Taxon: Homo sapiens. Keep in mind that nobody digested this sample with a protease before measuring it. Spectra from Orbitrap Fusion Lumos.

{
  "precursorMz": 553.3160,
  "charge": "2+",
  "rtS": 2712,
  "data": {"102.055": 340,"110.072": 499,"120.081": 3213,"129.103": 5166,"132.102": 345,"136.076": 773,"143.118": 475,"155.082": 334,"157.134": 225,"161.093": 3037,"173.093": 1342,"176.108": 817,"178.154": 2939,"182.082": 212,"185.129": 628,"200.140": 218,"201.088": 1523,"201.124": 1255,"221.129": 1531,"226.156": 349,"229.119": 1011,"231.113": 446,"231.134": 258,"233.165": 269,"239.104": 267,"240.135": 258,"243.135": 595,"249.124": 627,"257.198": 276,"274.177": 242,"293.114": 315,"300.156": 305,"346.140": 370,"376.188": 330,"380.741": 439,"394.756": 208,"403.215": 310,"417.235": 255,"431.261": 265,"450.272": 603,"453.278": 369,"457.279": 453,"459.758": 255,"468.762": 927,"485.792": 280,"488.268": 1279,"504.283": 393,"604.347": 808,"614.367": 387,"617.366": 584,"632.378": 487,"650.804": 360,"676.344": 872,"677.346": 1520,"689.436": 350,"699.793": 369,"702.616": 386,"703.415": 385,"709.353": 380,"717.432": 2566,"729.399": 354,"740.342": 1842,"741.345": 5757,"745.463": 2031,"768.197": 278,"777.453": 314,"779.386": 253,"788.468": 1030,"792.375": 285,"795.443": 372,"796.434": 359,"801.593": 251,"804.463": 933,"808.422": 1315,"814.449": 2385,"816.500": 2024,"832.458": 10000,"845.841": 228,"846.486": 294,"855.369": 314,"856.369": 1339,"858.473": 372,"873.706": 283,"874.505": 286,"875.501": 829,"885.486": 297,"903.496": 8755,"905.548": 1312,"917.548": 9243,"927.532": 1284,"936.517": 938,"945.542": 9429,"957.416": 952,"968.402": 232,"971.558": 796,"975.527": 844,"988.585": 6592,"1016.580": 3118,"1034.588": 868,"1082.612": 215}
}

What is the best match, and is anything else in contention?
AEKKFIDIAA, 99%

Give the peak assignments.
161.09 -> y2; 274.18 -> y3; 777.45 -> y7; 905.55 -> y8; 453.28 -> y8++; 1034.59 -> y9; 201.09 -> b2; 457.28 -> b4; 604.35 -> b5; 717.43 -> b6; 832.46 -> b7; 945.54 -> b8; 1016.58 -> b9; 814.45 -> b7-H2O; 927.53 -> b8-H2O; 173.09 -> a2; 689.44 -> a6; 804.46 -> a7; 917.55 -> a8; 988.59 -> a9; 300.16 -> DIA internal; 376.19 -> FID internal; 504.28 -> KFID internal; 102.06 -> E immonium; 120.08 -> F immonium

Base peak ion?
m/z 832.458 is labelled b7, which refers to the first 7 residues (AEKKFID), charge 1+.